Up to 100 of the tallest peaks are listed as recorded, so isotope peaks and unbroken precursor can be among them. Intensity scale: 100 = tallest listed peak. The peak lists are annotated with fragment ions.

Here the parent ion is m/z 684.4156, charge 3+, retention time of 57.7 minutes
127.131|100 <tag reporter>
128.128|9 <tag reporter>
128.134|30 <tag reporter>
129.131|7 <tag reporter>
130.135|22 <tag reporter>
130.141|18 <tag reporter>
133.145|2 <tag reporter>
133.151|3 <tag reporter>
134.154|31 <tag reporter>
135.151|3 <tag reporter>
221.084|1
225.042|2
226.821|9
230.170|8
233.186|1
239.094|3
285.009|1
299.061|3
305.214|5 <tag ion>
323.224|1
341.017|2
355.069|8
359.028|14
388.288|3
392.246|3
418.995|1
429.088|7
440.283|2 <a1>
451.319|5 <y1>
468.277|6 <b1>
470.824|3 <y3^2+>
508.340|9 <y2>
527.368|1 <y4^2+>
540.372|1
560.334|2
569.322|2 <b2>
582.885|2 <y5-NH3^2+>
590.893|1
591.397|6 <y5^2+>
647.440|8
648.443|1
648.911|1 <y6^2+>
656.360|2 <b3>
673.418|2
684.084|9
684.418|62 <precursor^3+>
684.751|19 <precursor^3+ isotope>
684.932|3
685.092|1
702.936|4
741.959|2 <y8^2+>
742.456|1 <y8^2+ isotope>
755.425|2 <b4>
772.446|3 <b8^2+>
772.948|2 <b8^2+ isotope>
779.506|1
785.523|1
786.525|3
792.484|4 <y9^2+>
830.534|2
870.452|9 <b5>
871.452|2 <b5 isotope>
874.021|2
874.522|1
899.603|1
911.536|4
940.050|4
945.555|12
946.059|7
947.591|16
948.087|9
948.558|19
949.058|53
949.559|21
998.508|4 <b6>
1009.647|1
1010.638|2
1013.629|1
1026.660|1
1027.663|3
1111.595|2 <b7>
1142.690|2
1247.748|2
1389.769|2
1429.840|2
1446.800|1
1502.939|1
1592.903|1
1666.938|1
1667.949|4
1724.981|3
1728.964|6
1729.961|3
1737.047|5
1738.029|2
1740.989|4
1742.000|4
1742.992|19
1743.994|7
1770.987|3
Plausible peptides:
1) [+304.2071]-YTSVDQLK[+304.2071]GK[+304.2071] - 0.99
Molecular formula: C74[13C]21H158N16[15N]6O26
Error: +0.3 ppm
Bond coverage: 9 of 9
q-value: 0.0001
Measured neutral mass: 2050.225 Da

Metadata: The protease used was trypsin. Note that the instrument was Orbitrap Fusion Lumos.